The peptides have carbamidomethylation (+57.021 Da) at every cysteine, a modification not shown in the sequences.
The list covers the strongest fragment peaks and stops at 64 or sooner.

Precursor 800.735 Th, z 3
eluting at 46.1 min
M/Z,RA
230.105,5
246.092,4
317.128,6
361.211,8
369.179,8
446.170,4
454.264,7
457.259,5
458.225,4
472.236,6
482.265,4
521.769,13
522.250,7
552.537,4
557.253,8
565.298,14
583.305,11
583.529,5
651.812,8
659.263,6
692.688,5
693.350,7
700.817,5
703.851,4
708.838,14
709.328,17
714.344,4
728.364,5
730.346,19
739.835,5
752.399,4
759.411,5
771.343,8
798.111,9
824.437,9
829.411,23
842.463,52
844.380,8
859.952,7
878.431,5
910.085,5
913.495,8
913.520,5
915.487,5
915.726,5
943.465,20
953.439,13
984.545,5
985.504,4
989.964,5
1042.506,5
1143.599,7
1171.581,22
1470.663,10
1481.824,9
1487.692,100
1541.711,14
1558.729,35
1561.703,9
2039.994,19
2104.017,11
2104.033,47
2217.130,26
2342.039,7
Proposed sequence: RNVSTGDVNVEMNAAPGVDLTQL (prob. 99%)
PTMs: none | Formula: C99H166N30O37S | Theoretical neutral mass: 2399.1751 Da | Bonds covered: 11 of 22 | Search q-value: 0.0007 | Species: Homo sapiens | Order not fixed by the main ion series: R1-S4, T5-D7, P16-L20, T21-L23
Peak assignments:
mz,ion
246.092,internal MN
317.128,internal MNA
361.211,y3
369.179,internal PGVD
446.170,internal EMNA
457.259,b4
458.225,internal DLTQ
472.236,b9++
482.265,internal PGVDL
521.769,b10++
651.812,b12++
708.838,b13++
730.346,b7
771.343,b15-NH3++
824.437,y8-H2O
829.411,b8
842.463,y8
913.495,y9
943.465,b9
984.545,y10
1171.581,b11
1470.663,b14-NH3
1487.692,b14
1541.711,b15-NH3
1558.729,b15
2039.994,b20

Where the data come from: The sample derives from Arabidopsis thaliana. The study maps in vitro phosphorylation sites of the Arabidopsis phosphatase BSU1 (Kelch domain, phosphatase domain and full-length protein) expressed in baculovirus-infected insect cells. The proteins were analysed alone (control) or after incubation with the GSK3 kinase BIN2 expressed in E. coli, with ATP and MgCl2. Peptides were produced with chymotrypsin as the protease.